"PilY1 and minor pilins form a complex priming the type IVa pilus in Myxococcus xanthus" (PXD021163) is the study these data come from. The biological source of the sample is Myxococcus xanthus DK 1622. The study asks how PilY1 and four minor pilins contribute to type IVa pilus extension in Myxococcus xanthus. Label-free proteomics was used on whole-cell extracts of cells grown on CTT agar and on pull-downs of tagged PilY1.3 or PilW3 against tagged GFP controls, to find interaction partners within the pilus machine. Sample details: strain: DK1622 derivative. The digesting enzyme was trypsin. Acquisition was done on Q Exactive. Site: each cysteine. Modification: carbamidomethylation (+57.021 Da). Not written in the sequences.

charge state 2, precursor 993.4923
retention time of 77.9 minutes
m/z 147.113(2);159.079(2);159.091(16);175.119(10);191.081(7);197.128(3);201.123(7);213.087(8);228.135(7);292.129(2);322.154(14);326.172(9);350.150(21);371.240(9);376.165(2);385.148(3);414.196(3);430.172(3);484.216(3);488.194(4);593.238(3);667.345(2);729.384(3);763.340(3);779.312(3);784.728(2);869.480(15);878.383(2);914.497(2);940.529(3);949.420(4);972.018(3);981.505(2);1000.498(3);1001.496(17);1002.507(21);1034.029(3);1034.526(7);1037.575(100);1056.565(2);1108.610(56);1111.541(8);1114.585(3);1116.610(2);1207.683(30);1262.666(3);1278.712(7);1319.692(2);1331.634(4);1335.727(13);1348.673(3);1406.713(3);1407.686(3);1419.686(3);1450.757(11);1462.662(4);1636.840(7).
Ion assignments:
y1 175.12
y3 371.24
y8 869.48
y9 940.53
y10 1037.58
y11 1108.61
y12 1207.68
y13 1278.71
y14 1335.73
y15 1450.76
y16 1636.84
b2 350.15
b6 779.31
b7 878.38
b8 949.42
a2 322.15
int(PV) 197.13
int(VQ) 228.14
int(WDGA) 430.17
int(WWD) 488.19
imm(W) 159.09
Proposed sequence: YWWDGAVAPAPSSVQPVR
Conf.: good, 90%
Also possible: nothing close
Chemical formula: C93H132N24O25
Intensity explained: 68%
Backbone bonds with an ion: 11 of 17
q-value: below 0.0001
Organism: Myxococcus xanthus
Observed mass: 1984.970 Da
Residues whose order the peaks leave open: Y1-W2, P11-Q15, P16-V17